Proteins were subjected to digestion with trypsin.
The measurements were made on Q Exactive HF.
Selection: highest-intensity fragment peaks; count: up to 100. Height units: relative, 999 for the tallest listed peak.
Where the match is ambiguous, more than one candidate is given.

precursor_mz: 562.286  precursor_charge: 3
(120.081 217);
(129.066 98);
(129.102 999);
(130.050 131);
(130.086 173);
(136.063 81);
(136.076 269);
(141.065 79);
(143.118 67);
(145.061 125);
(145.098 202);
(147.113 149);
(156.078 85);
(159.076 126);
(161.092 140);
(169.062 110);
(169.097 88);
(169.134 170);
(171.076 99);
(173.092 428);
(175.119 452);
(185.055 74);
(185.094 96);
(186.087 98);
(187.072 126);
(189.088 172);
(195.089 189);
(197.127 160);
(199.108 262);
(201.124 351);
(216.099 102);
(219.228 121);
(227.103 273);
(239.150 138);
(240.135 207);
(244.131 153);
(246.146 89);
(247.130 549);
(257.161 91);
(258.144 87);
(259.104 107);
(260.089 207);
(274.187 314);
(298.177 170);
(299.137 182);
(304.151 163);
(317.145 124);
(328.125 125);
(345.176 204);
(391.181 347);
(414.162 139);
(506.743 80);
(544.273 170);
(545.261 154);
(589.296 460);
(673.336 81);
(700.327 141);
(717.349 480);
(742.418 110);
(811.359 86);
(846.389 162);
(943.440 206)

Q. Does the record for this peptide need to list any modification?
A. No, none.

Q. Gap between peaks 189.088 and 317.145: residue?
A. The residue mass of glutamine (Q) is 128.059, which matches the gap of 128.057.

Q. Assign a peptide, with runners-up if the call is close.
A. TSQKPVTPEQGEEVR [0.99]

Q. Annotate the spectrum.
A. 175.12 is y1 | 274.19 is y2 | 589.30 is y5 | 717.35 is y6 | 846.39 is y7 | 943.44 is y8 | 189.09 is b2 | 317.15 is b3 | 742.42 is b7 | 257.16 is y2-NH3 | 700.33 is y6-NH3 | 171.08 is b2-H2O | 299.14 is b3-H2O | 161.09 is a2 | 298.18 is int(PVT)

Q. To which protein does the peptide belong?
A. GTP-binding protein Rho1 (ABL_07138, A0A100INM1, Aspergillus niger), residues 134 to 148; the same sequence is also encoded elsewhere (other genes: 1).

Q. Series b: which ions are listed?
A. b2, b3 and b7.

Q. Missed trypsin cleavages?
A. There are none.

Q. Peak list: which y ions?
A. y1, y2, y5, y6, y7 and y8.